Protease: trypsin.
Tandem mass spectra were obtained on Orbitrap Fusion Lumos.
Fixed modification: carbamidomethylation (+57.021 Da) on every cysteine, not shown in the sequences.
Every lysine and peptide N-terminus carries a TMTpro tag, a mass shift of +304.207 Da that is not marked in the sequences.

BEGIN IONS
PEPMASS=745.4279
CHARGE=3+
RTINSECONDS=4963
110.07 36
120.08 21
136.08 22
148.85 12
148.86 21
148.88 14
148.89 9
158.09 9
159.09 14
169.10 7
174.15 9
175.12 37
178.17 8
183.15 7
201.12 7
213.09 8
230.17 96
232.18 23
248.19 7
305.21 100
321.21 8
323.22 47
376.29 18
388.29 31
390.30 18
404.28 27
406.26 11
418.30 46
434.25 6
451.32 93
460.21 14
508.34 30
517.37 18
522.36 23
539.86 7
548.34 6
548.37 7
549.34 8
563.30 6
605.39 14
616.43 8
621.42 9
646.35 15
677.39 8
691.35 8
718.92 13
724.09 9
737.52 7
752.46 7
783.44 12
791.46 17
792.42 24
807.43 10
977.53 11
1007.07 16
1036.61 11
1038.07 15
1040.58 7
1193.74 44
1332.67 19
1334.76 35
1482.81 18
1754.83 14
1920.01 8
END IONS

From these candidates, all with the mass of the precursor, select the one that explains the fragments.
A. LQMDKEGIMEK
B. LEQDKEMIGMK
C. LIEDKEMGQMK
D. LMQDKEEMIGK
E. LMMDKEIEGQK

Answer: D
Matching the b and y ions to the spectrum gives 4 for A, 4 for B, 2 for C, 9 for D and 3 for E.

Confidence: 0.99
Fragment ions:
mz,ion
451.32,y1
508.34,y2
621.42,y3
752.46,y4
418.30,b1
549.34,b2
792.42,b4
1482.81,b7
807.43,b8^2
390.30,a1
305.21,intact tag